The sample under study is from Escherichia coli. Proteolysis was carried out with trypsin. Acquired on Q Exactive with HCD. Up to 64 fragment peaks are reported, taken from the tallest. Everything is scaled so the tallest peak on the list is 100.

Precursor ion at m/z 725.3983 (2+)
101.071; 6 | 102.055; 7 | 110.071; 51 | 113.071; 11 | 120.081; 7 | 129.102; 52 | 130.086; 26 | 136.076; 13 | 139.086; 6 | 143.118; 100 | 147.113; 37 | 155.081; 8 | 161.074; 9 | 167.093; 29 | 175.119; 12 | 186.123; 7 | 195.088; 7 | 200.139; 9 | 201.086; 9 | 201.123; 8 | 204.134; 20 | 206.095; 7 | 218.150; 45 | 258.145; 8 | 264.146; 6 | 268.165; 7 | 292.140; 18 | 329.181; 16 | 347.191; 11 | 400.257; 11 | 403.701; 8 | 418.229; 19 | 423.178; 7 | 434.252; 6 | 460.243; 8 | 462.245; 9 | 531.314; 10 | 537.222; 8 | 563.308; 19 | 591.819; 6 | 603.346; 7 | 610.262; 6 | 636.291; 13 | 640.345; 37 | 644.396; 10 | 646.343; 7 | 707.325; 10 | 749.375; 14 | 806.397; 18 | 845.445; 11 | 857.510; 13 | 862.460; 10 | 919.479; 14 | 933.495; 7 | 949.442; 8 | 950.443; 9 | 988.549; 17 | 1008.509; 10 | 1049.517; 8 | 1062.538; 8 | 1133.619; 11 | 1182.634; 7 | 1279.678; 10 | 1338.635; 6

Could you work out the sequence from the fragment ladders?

From precursor m/z 725.3983 and charge 2+, the neutral mass comes to 1448.782 Da.

y ladder, starting at 19.018 for water plus a proton, read from the C-terminus:
y1 147.113: +128.095 = K
y2 218.150: +71.037 = A
y3 347.191: +129.041 = E
y4 418.229: +71.038 = A
y5 531.314: +113.085 = L/I
y6 644.396: +113.082 = L/I
y8 857.510: +213.114 = tentatively G + R, or N + V, order unknown
y9 988.549: +131.039 = M
y11 1182.634: +194.085 = tentatively G + H, order unknown
y12 1279.678: +97.044 = P
Gap between the last y ion and the whole peptide (MH+): 170.11 = L/I with the terminal +57.02

Reading the b ions from the N-terminus, with a proton (1.007) as the start:
b(n) 268.165: +267.158 = residues not identified by this step
b(n) 462.245: +194.080 = tentatively G + H, order unknown
b(n) 707.325: +245.080 = tentatively M + N, order unknown
b(n) 806.397: +99.072 = V
b(n) 919.479: +113.082 = L/I

Across the two ladders, b 707.325 to the complement of y 857.510: 114.04 = N

Combined: [+57.0215]-LP<gap 194.080>MNVLLAEAK. These steps give only the mass of each gap. Each L may be isoleucine.

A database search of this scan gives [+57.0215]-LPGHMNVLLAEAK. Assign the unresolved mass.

- GH: calculated 194.080, observed 194.080
The whole peptide comes to 1448.781 Da, against 1448.782 measured.

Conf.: probable
What each peak is: 143.118 [a1], 129.102 [y1-H2O], 110.071 [H immonium], 218.150 [y2], 147.113 [y1], 640.345 [y12++], 167.093 [int(GH-CO)], 130.086 [y1-NH3], 563.308 [y10++], 418.229 [y4], 806.397 [b7], 292.140 [int(PGH)], 988.549 [y9], 329.181 [y3-H2O], 919.479 [b8], 857.510 [y8], 636.291 [int(PGHMNV)], 347.191 [y3], 644.396 [y6], 707.325 [b6], 1279.678 [y12], 531.314 [y5], 462.245 [b4], 200.139 [y2-H2O], 201.086 [int(AE)], 403.701 [b7++], 460.243 [b8++], 201.123 [y2-NH3], 537.222 [int(PGHMN)], 155.081 [int(PG)], 195.088 [int(GH)], 1182.634 [y11], 102.055 [E immonium], 268.165 [b2], 423.178 [int(PGHM)], 591.819 [y11++], 434.252 [a4]